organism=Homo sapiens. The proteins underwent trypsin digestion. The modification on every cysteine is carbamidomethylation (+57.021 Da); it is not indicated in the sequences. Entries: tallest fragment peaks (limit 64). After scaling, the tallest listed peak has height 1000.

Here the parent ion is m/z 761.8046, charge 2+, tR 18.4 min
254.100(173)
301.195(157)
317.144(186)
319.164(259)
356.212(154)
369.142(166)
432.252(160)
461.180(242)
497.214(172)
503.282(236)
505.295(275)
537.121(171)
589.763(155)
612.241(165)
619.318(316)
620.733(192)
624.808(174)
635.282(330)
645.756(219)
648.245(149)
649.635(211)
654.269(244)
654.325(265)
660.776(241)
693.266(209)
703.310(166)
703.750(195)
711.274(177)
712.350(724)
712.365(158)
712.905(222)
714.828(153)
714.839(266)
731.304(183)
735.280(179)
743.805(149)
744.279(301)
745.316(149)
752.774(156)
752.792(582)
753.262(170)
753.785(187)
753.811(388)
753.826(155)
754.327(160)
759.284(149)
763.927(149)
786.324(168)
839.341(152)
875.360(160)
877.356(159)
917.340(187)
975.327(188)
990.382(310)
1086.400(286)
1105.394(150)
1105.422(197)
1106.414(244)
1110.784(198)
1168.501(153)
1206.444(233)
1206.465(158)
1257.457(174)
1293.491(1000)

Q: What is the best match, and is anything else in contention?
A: TQSTDDEY[Phospho]ALDGK 99%

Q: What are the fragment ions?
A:
b3 317.144
y3 319.164
y4 432.252
y5 503.282
b6 648.245
y12^2+ 711.274
p-H2O^2+ 752.792
b7-H2O 759.284
y7 875.360
y8 990.382
y9 1105.422
y10 1206.465
y11 1293.491

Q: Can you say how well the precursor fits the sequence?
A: The m/z should be 761.8009 in theory, so the error is +4.9 ppm.

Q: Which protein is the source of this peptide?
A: Rho GTPase-activating protein 5 (ARHGAP5, Q13017), residues 616 to 628.

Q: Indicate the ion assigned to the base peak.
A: m/z: 1293.491 | Ion: y11 | Description: the last 11 residues (STDDEYALDGK), charge 1+

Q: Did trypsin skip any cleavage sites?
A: No, none.